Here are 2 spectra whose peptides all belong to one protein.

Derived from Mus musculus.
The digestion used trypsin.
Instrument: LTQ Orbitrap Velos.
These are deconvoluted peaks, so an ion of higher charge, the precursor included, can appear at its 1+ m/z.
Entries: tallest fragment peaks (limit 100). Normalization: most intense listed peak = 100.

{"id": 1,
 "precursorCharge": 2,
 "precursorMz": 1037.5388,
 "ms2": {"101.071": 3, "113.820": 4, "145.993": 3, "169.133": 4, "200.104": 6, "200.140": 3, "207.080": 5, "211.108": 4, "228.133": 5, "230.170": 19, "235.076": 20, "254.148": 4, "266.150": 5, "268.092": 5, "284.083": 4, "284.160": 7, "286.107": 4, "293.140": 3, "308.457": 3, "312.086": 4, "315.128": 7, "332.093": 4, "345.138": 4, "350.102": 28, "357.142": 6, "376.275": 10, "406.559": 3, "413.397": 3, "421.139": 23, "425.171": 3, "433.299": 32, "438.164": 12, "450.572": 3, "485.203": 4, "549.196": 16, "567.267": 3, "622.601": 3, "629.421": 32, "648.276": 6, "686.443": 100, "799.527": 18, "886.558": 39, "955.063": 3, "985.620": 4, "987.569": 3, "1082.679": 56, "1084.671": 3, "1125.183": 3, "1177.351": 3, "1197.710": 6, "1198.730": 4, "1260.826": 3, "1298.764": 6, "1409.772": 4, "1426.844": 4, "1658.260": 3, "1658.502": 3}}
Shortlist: {"M(+15.99)SDAQVQTDPVSIGPVGK(+229.16)": "99%"}
Fragment matches: imm(Q) 101.07 | int AQ 200.10 | int QV-CO 200.14 | a2 207.08 | int QV 228.13 | whole tag 230.17 | b2 235.08 | int PVS-H2O 266.15 | int PVS 284.16 | b3-CH4SO 286.11 | int DAQ 315.13 | b3-H2O 332.09 | b3 350.10 | b4-CH4SO 357.14 | y1 376.28 | b4 421.14 | y2 433.30 | b5-CH4SO 485.20 | b5 549.20 | y4 629.42 | b6 648.28 | y5 686.44 | y6 799.53 | y7 886.56 | y8 985.62 | y9 1082.68 | y10 1197.71 | y11 1298.76 | y12-NH3 1409.77

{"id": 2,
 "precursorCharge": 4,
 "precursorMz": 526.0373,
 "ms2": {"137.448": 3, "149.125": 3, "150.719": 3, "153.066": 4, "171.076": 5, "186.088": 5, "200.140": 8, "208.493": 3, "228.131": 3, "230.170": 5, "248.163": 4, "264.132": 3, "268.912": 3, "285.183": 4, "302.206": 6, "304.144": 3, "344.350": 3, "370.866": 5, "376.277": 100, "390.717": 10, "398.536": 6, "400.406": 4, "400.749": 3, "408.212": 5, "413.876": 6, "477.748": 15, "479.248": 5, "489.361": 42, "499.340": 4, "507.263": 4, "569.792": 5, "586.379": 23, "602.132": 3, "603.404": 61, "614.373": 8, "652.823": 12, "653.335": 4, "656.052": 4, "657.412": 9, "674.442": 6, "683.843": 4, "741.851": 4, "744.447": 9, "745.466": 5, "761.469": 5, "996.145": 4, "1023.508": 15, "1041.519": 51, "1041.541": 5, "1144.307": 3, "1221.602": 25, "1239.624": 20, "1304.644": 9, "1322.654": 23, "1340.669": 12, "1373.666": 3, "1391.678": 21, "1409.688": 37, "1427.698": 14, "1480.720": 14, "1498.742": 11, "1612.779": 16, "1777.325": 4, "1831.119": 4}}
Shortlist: {"HK(+229.16)DTENSPTTSANLK(+229.16)": "99%"}
Fragment matches: int AN 186.09 | whole tag 230.17 | y3(2+) 302.21 | y1 376.28 | b9(3+) 413.88 | b6(2+) 477.75 | y2 489.36 | b8(2+) 569.79 | y3-NH3 586.38 | y3 603.40 | y4-NH3 657.41 | y4 674.44 | y5-NH3 744.45 | y5 761.47 | b7-H2O 1023.51 | b7 1041.52 | b9-H2O 1221.60 | b9 1239.62 | b10-H2O 1322.65 | b10 1340.67 | b11-H2O 1409.69 | b11 1427.70 | b12-H2O 1480.72 | b12 1498.74 | b13 1612.78

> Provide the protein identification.
Breast carcinoma-amplified sequence 1 homolog (Bcas1, Q80YN3).

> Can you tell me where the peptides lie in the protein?
HKDTENSPTTSANLK (354-368), MSDAQVQTDPVSIGPVGK (614-631).

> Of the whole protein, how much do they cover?
Together they cover 33 out of 633 residues (5%).